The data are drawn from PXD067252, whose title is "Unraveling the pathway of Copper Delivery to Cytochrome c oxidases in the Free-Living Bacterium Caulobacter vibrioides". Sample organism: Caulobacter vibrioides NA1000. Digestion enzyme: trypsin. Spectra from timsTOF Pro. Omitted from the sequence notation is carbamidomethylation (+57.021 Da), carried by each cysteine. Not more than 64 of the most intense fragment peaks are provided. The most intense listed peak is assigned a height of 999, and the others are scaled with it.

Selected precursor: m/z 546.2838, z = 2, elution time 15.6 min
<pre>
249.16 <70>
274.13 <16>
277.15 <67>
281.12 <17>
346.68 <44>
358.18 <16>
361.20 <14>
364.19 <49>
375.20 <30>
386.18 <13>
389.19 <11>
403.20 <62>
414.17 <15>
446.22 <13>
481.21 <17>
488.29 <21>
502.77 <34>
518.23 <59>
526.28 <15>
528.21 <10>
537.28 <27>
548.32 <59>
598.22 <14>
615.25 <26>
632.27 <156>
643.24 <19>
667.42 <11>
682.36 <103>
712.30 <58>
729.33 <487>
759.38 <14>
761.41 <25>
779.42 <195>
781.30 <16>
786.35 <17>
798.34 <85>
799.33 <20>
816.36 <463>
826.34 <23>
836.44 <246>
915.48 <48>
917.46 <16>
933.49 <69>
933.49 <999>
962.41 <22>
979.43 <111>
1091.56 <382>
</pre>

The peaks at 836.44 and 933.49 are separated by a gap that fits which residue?
Observed 97.05, residue mass 97.05, matched to proline (P).

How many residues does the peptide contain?
Residue count: 11.

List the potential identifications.
SAPGPHGIAER
Certainty: 0.99

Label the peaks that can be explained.
358.18 y3-NH3 | 375.20 y3 | 389.19 int(PGPH) | 502.77 y10 2+ | 537.28 p-H2O 2+ | 682.36 y6 | 761.41 y7-H2O | 779.42 y7 | 836.44 y8 | 915.48 y9-H2O | 933.49 y9 | 1091.56 p

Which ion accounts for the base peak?
The ion at m/z 933.49 is y9, corresponding to the last 9 residues (PGPHGIAER), charge 1+.

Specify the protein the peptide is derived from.
TetR-family transcriptional regulator (CCNA_00959, A0A0H3C519), residues 199 to 209.